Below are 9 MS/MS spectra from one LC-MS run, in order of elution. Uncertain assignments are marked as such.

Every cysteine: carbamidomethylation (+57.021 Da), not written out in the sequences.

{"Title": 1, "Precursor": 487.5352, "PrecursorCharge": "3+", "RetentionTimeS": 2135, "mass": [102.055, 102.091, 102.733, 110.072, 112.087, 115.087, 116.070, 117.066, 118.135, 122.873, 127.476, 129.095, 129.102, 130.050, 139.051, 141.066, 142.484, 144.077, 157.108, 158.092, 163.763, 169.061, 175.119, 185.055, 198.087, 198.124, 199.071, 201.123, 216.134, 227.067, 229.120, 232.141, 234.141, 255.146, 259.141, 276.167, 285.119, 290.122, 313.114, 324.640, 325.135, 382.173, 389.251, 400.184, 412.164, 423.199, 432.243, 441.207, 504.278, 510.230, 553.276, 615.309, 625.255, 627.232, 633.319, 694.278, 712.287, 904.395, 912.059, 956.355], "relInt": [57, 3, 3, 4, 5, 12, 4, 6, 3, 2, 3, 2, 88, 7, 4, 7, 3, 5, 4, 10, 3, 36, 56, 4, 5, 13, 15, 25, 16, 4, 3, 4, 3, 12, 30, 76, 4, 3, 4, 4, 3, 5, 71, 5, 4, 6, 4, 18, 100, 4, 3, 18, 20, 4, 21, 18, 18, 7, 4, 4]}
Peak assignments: 175.12 [y1 +R]; 276.17 [y2 +T]; 389.25 [y3 +I]; 504.28 [y4 +D]; 633.32 [y5 +E]; 157.11 [y1-H2O]; 158.09 [y1-NH3]; 259.14 [y2-NH3]; 615.31 [y5-H2O]; 904.40 [y8-H3PO4]; 169.06 [b2-H2O]; 313.11 [b4-H2O]; 441.21 [b5-H2O]; 102.06 [a1]; 198.12 [int(SK-H2O)]; 201.12 [int(DI-CO)]; 216.13 [int(SK)]; 229.12 [int(DI)]; 112.09 [immonium R-NH3]
Suggested sequence: EGGSKS[Phospho]DSEDITR
Match confidence: 0.45
Close rivals: EGGS[Phospho]KSDSEDITR, 0.30; EGGSKSDS[Phospho]EDITR, 0.25
Localization is not certain.
Taxon: Homo sapiens

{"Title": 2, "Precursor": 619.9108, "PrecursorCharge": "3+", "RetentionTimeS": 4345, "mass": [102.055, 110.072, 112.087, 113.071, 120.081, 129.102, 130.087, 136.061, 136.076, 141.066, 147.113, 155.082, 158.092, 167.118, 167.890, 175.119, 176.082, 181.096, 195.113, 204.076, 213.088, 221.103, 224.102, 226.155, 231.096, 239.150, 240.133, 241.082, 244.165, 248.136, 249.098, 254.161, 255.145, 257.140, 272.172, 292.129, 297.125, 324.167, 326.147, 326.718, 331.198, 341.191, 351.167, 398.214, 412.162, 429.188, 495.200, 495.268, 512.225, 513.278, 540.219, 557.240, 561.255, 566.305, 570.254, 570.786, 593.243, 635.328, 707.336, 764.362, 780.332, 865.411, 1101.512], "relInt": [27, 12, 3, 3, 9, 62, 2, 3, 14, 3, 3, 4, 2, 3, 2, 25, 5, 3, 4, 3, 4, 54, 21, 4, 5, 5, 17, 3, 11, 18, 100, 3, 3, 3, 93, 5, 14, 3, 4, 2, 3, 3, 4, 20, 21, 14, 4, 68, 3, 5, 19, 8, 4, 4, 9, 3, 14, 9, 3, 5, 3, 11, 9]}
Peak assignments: 175.12 [y1 +R]; 272.17 [y2 +P]; 593.24 [y5 +PGS[Phospho]]; 297.13 [y5 2+]; 249.10 [b2 +[Gln->pyro-Glu]-QH]; 412.16 [b3 +Y]; 540.22 [b4 +Q]; 158.09 [y1-NH3]; 254.16 [y2-H2O]; 255.15 [y2-NH3]; 341.19 [y3-H3PO4]; 398.21 [y4-H3PO4]; 495.27 [y5-H3PO4]; 248.14 [y5-H3PO4 2+]; 566.31 [y6-H3PO4]; 326.15 [b5-NH3 2+]; 780.33 [b6-NH3]; 221.10 [a2]; 512.23 [a4]; 155.08 [int(PG)]; 213.09 [int(ET-H2O)]; 231.10 [int(ET)]; 292.13 [int(YQ)]; 429.19 [int(HYQ)]; 102.06 [immonium E]; 110.07 [immonium H]; 112.09 [immonium R-NH3]; 136.08 [immonium Y]
Suggested sequence: [Gln->pyro-Glu]-QHYQKETES[Phospho]APGS[Phospho]PR
Match confidence: 0.75
Close rivals: [Gln->pyro-Glu]-QHYQKET[Phospho]ESAPGS[Phospho]PR, 0.20
Localization is not certain.
Taxon: Homo sapiens

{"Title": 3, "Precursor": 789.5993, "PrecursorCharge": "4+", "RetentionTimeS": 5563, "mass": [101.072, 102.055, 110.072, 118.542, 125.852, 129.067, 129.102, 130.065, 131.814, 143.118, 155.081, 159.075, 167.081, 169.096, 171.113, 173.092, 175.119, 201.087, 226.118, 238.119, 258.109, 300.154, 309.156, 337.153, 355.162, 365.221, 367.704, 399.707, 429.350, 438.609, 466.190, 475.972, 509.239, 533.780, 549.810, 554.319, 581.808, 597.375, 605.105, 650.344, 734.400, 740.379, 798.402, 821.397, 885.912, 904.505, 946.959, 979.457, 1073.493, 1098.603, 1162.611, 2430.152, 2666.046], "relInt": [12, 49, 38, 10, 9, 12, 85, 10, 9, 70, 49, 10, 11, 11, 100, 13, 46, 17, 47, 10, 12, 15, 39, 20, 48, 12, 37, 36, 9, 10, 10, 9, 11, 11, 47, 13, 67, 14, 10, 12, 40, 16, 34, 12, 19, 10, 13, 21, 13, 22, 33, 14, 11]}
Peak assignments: 175.12 [y1 +R]; 554.32 [y4 +HNK]; 798.40 [y6 +PM[Oxidation]]; 399.71 [y6 2+]; 1162.61 [y10]; 581.81 [y10 2+]; 650.34 [y11 2+ +H]; 171.11 [b2 +VA]; 300.15 [b3 +E]; 367.70 [y6-CH4SO 2+]; 549.81 [y10-CH4SO 2+]; 821.40 [y15-H3PO4 2+]; 885.91 [y16-H3PO4 2+]; 143.12 [a2]; 226.12 [int(PGA)]; 258.11 [int(GAE)]; 355.16 [int(AEPG)]; 365.22 [int(PPAV)]; 102.06 [immonium E]; 110.07 [immonium H]
Suggested sequence: VAEPGAEATSSTGEES[Phospho]GSEHPPAVPM[Oxidation]HNKR
Match confidence: 0.60
Close rivals: VAEPGAEATSSTGEESGS[Phospho]EHPPAVPM[Oxidation]HNKR, 0.25; something else, 0.15
Localization is not certain.
Taxon: Homo sapiens

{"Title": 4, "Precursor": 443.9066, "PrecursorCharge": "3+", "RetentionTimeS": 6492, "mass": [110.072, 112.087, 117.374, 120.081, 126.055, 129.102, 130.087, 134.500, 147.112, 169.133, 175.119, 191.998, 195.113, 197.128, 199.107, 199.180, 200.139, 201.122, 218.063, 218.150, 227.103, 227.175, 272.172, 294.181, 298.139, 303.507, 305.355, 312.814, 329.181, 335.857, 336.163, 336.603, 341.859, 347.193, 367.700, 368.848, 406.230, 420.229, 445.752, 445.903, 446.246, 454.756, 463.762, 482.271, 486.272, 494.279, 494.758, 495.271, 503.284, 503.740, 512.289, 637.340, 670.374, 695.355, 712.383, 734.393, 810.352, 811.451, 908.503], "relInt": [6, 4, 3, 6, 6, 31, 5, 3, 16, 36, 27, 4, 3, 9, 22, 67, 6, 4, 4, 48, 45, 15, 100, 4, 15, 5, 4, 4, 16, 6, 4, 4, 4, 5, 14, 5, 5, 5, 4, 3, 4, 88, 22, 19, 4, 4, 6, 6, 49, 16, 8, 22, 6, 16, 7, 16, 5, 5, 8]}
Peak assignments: 175.12 [y1 +R]; 272.17 [y2 +P]; 298.14 [y4 2+ +RS[Phospho]]; 810.35 [y7 +GTG]; 503.74 [y9 2+ +PV]; 336.16 [y9 3+]; 227.18 [b2 +LL]; 712.38 [y7-H3PO4]; 811.45 [y8-H3PO4]; 406.23 [y8-H3PO4 2+]; 908.50 [y9-H3PO4]; 454.76 [y9-H3PO4 2+]; 503.28 [y10-H3PO4 2+]; 199.18 [a2]; 169.13 [int(PV-CO)]; 195.11 [int(PP)]; 197.13 [int(PV)]; 294.18 [int(PPV)]; 112.09 [immonium R-NH3]
Suggested sequence: LLPPVGTGRS[Phospho]PR
Match confidence: 0.95
Close rivals: nothing close
Mods: phosphorylation on S10 | Formula: C55H97N18O18P | Error: +1.0 ppm | Matched intensity: 53% | Taxon: Homo sapiens

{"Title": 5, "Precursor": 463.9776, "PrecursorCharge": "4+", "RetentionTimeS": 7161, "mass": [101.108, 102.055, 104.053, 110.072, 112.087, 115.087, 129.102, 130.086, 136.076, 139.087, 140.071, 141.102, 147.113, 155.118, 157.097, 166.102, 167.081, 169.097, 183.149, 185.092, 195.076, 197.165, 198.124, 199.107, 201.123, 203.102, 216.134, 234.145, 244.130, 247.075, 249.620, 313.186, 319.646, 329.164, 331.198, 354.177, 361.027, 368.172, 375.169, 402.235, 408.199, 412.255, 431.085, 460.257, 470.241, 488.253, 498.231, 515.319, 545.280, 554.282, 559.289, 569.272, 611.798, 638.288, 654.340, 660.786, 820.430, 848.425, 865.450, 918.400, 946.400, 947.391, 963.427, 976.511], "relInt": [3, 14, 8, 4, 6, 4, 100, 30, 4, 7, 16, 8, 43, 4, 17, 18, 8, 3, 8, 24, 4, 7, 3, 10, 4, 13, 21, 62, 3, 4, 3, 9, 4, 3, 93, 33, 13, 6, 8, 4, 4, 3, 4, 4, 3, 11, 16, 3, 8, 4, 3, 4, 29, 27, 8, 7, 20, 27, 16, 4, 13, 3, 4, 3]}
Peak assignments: 147.11 [y1 +K]; 234.15 [y2 +S]; 331.20 [y3 +P]; 166.10 [y3 2+]; 402.24 [y4 +A]; 515.32 [y5 +L]; 129.10 [y1-H2O]; 130.09 [y1-NH3]; 216.13 [y2-H2O]; 313.19 [y3-H2O]; 157.10 [y3-H2O 2+]; 498.23 [b4-H2O]; 249.62 [b4-H2O 2+]; 569.27 [b5-H2O]; 946.40 [b8-H2O]; 947.39 [b8-NH3]; 660.79 [b11-H2O 2+]; 102.06 [a1]; 203.10 [a2]; 141.10 [int(AP-CO)]; 167.08 [int(PS-H2O)]; 169.10 [int(AP)]; 185.09 [int(PS)]; 247.08 [int(MD)]; 375.17 [int(KMD)]; 488.25 [int(IKMD)]; 101.11 [immonium K]; 104.05 [immonium M]; 112.09 [immonium R-NH3]
Suggested sequence: ETERAS[Phospho]PIKMDLAPSK
Match confidence: 0.80
Close rivals: ET[Phospho]ERASPIKMDLAPSK, 0.10
Localization is not certain.
Taxon: Homo sapiens

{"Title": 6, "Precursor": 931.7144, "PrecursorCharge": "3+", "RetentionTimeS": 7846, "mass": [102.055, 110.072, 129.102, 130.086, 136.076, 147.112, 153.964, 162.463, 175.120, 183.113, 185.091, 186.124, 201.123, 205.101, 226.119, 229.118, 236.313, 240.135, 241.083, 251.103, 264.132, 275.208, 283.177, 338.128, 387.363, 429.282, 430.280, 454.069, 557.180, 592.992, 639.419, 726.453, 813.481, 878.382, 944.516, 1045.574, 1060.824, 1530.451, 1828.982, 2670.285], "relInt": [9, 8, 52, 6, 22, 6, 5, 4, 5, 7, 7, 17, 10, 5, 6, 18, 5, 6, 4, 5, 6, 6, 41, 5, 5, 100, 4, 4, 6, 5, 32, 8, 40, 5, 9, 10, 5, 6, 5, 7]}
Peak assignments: 147.11 [y1 +K]; 275.21 [y2 +K]; 429.28 [y4 +PG]; 639.42 [y6 +PL]; 726.45 [y7 +S]; 813.48 [y8 +S]; 944.52 [y9 +M]; 1045.57 [y10 +T]; 229.12 [b2 +LD]; 129.10 [y1-H2O]; 130.09 [y1-NH3]; 201.12 [a2]; 185.09 [int(SP)]; 186.12 [int(GK)]; 283.18 [int(PGK)]; 102.06 [immonium E]; 110.07 [immonium H]; 136.08 [immonium Y]
Suggested sequence: LDSS[Phospho]EM[Oxidation]DHSENEDYTMSSPLPGKK
Match confidence: 0.30
Close rivals: LDS[Phospho]SEM[Oxidation]DHSENEDYTMSSPLPGKK, 0.30; LDSSEM[Oxidation]DHS[Phospho]ENEDYTMSSPLPGKK, 0.25; something else, 0.15
Localization is not certain.
Taxon: Homo sapiens

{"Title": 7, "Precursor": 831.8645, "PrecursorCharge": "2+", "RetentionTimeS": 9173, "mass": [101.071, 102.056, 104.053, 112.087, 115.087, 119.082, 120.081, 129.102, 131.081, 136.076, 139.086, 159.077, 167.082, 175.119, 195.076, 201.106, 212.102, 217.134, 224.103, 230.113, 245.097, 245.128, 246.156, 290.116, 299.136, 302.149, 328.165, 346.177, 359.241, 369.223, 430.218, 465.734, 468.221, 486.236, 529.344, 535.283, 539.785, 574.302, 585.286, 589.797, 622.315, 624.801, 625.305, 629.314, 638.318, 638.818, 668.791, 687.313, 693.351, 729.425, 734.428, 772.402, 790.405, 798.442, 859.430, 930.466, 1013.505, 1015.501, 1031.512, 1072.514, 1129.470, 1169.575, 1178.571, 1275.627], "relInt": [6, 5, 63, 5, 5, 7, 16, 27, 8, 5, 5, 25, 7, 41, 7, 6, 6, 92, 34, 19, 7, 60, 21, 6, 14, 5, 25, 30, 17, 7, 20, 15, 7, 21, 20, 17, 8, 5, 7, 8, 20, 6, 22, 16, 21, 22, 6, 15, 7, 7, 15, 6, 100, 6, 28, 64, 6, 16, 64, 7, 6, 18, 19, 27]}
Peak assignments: 175.12 [y1 +R]; 246.16 [y2 +A]; 535.28 [y5 +STT]; 622.32 [y6 +S]; 693.35 [y7 +A]; 790.41 [y8 +P]; 687.31 [y13 2+]; 159.08 [b2 +SA]; 290.12 [b3 +M]; 772.40 [y8-H2O]; 859.43 [y9-H3PO4]; 430.22 [y9-H3PO4 2+]; 930.47 [y10-H3PO4]; 465.73 [y10-H3PO4 2+]; 1031.51 [y11-H3PO4]; 1178.57 [y12-H3PO4]; 589.80 [y12-H3PO4 2+]; 1275.63 [y13-H3PO4]; 638.32 [y13-H3PO4 2+]; 131.08 [a2]; 217.13 [int(PF-CO)]; 245.13 [int(PF)]; 328.17 [int(PFT-H2O)]; 346.18 [int(PFT)]; 104.05 [immonium M]; 112.09 [immonium R-NH3]; 120.08 [immonium F]; 638.82 [y13-H3PO4 2+ M+1]
Suggested sequence: SAMPFTAS[Phospho]PASSTTAR
Match confidence: 0.99
Close rivals: nothing close
Mods: phosphorylation on S8 | Formula: C66H108N19O27PS | Error: +1.4 ppm | Matched intensity: 68% | Taxon: Homo sapiens

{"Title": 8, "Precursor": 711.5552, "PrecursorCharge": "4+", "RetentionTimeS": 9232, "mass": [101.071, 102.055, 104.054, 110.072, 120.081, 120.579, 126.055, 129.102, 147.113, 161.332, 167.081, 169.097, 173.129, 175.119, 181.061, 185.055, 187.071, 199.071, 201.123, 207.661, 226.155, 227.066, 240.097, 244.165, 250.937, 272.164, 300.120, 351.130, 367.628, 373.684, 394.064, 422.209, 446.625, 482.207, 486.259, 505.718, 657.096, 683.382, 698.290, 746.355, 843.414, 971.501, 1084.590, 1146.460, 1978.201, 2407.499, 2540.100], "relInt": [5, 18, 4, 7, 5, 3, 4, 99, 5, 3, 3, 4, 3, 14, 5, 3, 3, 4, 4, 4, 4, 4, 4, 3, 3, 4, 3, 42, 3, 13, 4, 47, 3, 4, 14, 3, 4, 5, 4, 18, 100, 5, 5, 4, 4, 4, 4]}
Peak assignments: 175.12 [y1 +R]; 746.36 [y6]; 373.68 [y6 2+]; 843.41 [y7 +P]; 422.21 [y7 2+]; 971.50 [y8 +K]; 486.26 [y8 2+]; 1084.59 [y9 +I]; 227.07 [b2-H2O]; 394.06 [b3-H2O]; 102.06 [a1]; 173.13 [int(SL-CO)]; 187.07 [int(GE)]; 201.12 [int(SL)]; 226.16 [int(KP)]; 101.07 [immonium Q]; 104.05 [immonium M]
Suggested sequence: EDS[Phospho]MEDRGEEDDSLAIKPPQQMSR
Match confidence: 0.50
Close rivals: EDSMEDRGEEDDS[Phospho]LAIKPPQQMSR, 0.10; something else, 0.40
Localization is not certain.

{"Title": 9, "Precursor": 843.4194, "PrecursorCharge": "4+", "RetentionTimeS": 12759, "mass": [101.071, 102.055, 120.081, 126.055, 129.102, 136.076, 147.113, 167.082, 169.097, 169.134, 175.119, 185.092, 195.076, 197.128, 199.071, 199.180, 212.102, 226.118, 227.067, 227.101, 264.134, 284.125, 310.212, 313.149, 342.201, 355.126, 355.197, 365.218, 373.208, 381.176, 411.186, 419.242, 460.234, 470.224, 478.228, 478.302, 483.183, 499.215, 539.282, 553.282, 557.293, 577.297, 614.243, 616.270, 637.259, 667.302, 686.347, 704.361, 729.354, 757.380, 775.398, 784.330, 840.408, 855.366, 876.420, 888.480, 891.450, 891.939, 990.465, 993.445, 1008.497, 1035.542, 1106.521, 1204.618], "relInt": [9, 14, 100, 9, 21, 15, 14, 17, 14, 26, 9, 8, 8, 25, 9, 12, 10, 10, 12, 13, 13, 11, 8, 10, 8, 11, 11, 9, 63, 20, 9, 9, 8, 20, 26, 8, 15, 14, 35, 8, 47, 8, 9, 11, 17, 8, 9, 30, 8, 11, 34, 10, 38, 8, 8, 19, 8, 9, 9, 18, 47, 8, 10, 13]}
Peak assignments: 147.11 [y1 +K]; 373.21 [y3 +PE]; 460.23 [y4 +S]; 557.29 [y5 +P]; 704.36 [y6 +F]; 775.40 [y7 +A]; 888.48 [y8 +L]; 1035.54 [y9 +F]; 342.20 [b3 +ILD]; 840.41 [b8]; 1008.50 [b10 +PA]; 1204.62 [b12 +PV]; 129.10 [y1-H2O]; 355.20 [y3-H2O]; 539.28 [y5-H2O]; 686.35 [y6-H2O]; 757.38 [y7-H2O]; 891.45 [y17-H2O 2+]; 891.94 [y17-NH3 2+]; 199.18 [a2]; 167.08 [int(PS-H2O)]; 169.10 [int(PA)]; 169.13 [int(PV-CO)]; 185.09 [int(PS)]; 197.13 [int(PV)]; 212.10 [int(PN)]; 227.10 [int(EP)]; 284.13 [int(GEP)]; 310.21 [int(PVL)]; 313.15 [int(PNT)]; 365.22 [int(PAPV)]; 381.18 [int(PPAD)]; 411.19 [int(PSPE)]; 470.22 [int(PADVS)]; 478.23 [int(PPPAD)]; 478.30 [int(PAPVL)]; 499.22 [int(PNTGE)]; 577.30 [int(PPPADV)]; 102.06 [immonium E]; 120.08 [immonium F]
Suggested sequence: ILDPNTGEPAPVLSS[Phospho]PPPADVSTFLAFPSPEK
Match confidence: 0.50
Close rivals: ILDPNTGEPAPVLSSPPPADVS[Phospho]TFLAFPSPEK, 0.25; ILDPNTGEPAPVLS[Phospho]SPPPADVSTFLAFPSPEK, 0.10; ILDPNTGEPAPVLSSPPPADVST[Phospho]FLAFPSPEK, 0.05
Localization is not certain.
Taxon: Homo sapiens

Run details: The sample analysed here came from Homo sapiens. Sample conditions: health: multiple myeloma; strain: MM.1S; extract: phosphopeptide enrichment (Fe3+-IMAC). The digesting enzyme was trypsin. Run on Q Exactive Plus, fragmented with HCD.